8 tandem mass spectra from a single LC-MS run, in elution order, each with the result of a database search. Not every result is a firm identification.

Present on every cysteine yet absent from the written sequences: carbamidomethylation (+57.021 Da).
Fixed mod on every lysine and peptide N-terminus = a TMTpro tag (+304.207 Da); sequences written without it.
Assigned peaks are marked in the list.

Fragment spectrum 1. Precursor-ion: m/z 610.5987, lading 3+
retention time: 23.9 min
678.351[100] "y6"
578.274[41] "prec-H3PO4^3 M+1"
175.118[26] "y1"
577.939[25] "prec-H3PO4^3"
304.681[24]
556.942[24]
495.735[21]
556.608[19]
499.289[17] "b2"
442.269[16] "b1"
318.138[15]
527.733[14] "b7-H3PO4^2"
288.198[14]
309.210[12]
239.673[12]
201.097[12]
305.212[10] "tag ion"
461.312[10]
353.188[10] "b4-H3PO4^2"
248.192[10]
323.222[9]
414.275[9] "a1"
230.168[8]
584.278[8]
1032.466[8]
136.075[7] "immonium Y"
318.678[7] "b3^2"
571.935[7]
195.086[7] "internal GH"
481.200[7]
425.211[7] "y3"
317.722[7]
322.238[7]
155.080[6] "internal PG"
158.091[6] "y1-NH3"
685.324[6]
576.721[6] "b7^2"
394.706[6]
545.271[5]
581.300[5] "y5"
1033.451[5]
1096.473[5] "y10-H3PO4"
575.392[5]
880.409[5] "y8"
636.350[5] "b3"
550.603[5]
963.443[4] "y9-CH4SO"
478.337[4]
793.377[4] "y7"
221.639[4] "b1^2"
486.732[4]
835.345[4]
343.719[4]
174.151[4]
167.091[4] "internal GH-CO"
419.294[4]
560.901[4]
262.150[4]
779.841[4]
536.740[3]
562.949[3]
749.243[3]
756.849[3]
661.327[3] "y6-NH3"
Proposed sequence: HGHS(+79.97)M(+15.99)SDPGVSYR (0.98)
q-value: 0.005
Order taken from the database: S4-M5, G9-V10, S11-Y12

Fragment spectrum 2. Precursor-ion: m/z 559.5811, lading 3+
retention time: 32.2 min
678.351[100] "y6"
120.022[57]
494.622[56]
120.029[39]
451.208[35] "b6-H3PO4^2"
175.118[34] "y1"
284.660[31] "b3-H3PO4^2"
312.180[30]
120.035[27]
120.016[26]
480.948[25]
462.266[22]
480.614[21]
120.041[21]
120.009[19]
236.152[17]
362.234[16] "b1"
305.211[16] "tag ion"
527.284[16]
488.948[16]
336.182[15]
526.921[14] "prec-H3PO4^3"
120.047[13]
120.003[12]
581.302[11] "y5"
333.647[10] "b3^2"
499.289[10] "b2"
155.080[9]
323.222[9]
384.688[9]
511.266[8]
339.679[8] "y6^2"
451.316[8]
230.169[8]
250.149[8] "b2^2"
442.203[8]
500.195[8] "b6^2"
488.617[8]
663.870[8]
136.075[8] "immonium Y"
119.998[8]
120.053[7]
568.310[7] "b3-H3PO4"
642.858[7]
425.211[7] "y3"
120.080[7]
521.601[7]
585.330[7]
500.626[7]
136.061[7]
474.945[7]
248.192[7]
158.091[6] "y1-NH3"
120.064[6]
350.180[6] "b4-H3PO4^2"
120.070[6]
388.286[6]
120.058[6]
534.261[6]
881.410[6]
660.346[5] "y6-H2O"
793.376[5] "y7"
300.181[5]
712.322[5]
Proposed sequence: GHS(+79.97)MSDPGVSYR (0.99)
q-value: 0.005
Order taken from the database: M4-S5, G8-V9, S10-Y11

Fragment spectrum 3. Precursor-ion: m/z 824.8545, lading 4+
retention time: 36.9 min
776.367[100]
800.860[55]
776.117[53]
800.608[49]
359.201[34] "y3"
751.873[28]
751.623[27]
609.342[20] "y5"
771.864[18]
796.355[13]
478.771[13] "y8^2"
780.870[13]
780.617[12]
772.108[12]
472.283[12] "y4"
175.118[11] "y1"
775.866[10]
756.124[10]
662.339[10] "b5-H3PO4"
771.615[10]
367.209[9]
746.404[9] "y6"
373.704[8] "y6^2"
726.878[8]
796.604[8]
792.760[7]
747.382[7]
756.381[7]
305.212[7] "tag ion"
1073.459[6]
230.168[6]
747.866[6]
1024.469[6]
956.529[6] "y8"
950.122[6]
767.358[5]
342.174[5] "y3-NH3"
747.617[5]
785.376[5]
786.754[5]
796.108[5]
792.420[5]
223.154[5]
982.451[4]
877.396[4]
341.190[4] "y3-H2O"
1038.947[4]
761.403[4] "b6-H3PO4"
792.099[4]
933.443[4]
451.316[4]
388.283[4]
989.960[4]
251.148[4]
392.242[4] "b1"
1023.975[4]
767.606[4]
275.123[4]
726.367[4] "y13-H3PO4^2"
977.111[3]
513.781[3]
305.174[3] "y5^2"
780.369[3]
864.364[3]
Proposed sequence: SGS(+79.97)GSVGNGSSRYS(+79.97)PSQNS(+79.97)PIHHIPSR (0.10); or SGSGS(+79.97)VGNGSSRYS(+79.97)PSQNS(+79.97)PIHHIPSR (0.10); or SGS(+79.97)GSVGNGSSRYSPS(+79.97)QNS(+79.97)PIHHIPSR (0.05); or SGSGS(+79.97)VGNGSSRYSPS(+79.97)QNS(+79.97)PIHHIPSR (0.05)

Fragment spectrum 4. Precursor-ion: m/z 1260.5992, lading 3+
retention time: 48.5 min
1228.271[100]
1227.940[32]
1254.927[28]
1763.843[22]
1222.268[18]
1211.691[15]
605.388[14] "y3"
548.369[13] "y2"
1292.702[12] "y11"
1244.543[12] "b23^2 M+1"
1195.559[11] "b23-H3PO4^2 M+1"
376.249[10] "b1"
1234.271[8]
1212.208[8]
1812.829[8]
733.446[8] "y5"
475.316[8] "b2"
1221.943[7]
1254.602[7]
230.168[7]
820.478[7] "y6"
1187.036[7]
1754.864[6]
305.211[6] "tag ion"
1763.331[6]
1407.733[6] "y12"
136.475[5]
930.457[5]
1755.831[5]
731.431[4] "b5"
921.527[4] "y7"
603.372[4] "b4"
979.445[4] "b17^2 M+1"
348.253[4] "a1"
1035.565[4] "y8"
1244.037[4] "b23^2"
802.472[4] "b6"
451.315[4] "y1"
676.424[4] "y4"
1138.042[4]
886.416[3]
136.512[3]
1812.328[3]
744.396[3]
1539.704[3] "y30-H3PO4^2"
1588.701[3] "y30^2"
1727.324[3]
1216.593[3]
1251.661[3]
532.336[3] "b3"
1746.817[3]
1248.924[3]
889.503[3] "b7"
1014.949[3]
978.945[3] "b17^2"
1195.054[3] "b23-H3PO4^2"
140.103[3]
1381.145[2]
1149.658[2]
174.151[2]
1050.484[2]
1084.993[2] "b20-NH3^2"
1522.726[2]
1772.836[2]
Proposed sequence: AVGAQASVGSRS(+79.97)EGEGEAASADDGSLNTSGAGPK picked at isotope +1 (0.35); or AVGAQASVGS(+79.97)RSEGEGEAASADDGSLNTSGAGPK picked at isotope +1 (0.35); or AVGAQASVGSRSEGEGEAAS(+79.97)ADDGSLNTSGAGPK picked at isotope +1 (0.20); or AVGAQAS(+79.97)VGSRSEGEGEAASADDGSLNTSGAGPK picked at isotope +1 (0.05)
Protein's organism: Homo sapiens

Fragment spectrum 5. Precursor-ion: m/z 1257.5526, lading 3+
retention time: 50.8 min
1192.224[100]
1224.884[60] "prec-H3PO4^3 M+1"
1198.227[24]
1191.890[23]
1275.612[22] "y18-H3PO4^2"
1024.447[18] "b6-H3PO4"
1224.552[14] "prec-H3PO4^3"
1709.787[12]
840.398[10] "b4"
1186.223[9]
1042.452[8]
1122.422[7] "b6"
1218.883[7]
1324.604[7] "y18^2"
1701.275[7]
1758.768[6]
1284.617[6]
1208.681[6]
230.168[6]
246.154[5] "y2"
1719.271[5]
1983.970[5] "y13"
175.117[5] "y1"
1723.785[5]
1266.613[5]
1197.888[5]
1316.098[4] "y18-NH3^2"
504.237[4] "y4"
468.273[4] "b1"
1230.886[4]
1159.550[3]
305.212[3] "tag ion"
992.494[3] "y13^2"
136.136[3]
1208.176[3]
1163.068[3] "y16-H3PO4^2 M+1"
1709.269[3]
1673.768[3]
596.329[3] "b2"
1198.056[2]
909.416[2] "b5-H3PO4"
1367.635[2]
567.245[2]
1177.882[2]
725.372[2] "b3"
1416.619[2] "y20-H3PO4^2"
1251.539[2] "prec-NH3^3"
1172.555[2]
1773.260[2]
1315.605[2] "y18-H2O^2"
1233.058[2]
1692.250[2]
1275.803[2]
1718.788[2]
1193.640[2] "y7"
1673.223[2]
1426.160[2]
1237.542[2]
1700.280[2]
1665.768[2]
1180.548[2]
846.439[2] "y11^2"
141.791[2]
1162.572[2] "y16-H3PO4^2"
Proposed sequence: YQEDS(+79.97)DPERS(+79.97)DYEEQQLQKEEEAR picked at isotope +1 (0.99)
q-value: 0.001
Protein's organism: Homo sapiens
Order taken from the database: S5-D6, P7-D11, Y12-E13, E14-L17, Q18-E20

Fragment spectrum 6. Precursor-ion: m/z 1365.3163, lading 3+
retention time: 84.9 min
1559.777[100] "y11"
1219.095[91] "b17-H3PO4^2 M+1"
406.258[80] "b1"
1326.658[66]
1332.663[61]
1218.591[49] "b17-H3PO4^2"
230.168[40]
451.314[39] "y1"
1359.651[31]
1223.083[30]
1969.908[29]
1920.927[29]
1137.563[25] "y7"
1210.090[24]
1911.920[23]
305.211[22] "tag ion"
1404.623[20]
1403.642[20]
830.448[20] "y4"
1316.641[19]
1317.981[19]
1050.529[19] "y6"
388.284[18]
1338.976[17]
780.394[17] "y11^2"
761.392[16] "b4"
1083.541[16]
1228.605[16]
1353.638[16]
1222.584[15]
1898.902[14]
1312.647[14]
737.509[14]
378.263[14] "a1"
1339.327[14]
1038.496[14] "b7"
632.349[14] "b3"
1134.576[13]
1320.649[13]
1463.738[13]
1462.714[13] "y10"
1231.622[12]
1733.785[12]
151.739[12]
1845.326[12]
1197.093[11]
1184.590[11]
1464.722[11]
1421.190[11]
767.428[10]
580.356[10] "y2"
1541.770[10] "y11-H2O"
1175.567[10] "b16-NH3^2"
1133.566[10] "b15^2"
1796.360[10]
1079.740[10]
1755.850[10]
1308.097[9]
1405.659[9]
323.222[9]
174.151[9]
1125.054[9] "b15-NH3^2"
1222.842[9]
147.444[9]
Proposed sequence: TPEEGGYSYDISEKTTS(+79.97)PPEVSGYSYEK picked at isotope +1 (0.80); or TPEEGGYS(+79.97)YDISEKTTSPPEVSGYSYEK picked at isotope +1 (0.05)
Protein's organism: Homo sapiens

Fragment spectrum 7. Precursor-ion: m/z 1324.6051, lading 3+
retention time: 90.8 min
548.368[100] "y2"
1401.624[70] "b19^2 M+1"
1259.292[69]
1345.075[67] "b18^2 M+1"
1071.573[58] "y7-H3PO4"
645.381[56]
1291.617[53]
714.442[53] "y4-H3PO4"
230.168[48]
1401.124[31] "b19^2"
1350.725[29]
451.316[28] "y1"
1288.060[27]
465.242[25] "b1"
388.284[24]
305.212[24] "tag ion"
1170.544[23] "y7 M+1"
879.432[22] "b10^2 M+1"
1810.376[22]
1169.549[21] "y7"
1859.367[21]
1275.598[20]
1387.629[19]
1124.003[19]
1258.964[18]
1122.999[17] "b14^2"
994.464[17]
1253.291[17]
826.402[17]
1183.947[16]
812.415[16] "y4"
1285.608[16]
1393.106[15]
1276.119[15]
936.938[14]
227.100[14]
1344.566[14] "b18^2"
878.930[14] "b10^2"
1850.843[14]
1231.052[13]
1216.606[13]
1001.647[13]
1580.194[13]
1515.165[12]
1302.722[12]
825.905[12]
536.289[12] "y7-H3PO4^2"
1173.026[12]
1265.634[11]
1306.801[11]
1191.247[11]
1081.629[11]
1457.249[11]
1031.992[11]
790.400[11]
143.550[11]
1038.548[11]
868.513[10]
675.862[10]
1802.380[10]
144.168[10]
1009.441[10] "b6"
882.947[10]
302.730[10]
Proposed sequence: CPNMAMKEADDDEEVDDNIPEMPS(+79.97)PK picked at isotope +2 (0.70); or CPNMAMKEADDDEEVDDN(+0.98)IPEMPS(+79.97)PK picked at isotope +1 (0.15); or CPN(+0.98)MAMKEADDDEEVDDNIPEMPS(+79.97)PK picked at isotope +1 (0.05)

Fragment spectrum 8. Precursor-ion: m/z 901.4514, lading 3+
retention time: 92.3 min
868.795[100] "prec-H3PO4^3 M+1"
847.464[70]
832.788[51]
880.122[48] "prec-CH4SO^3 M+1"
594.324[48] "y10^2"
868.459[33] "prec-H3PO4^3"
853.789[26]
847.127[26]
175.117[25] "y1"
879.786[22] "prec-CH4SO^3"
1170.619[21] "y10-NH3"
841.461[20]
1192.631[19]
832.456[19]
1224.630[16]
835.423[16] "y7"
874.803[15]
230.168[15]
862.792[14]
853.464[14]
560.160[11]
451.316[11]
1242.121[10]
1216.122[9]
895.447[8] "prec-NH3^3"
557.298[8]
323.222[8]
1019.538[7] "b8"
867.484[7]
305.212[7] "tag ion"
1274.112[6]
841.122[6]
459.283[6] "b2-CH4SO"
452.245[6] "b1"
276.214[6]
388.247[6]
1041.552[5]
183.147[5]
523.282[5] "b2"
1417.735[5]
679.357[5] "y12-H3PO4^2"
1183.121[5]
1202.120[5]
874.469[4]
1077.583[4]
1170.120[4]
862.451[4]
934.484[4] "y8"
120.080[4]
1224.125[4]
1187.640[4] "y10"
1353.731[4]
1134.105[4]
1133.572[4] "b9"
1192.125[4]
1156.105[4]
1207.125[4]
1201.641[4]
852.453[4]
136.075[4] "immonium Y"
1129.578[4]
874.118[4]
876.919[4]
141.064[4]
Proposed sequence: M(+15.99)APALSGANLTS(+79.97)PRVPLSAYER picked at isotope +1 (0.90)
Order taken from the database: P3-A8, L10-S12, P13-R14, P16-E21

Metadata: The study covers Homo sapiens and Bos taurus. Sample details: strain: Expi293; material: cell line tryptic peptides; treatment: pooled quench conditions; extract: phosphopeptide enriched (Zr IMAC); pooled channels: Tris, hydroxylamine, methylamine quench. Digestion was done with trypsin. The spectra come from Orbitrap Ascend, and fragmentation was by HCD.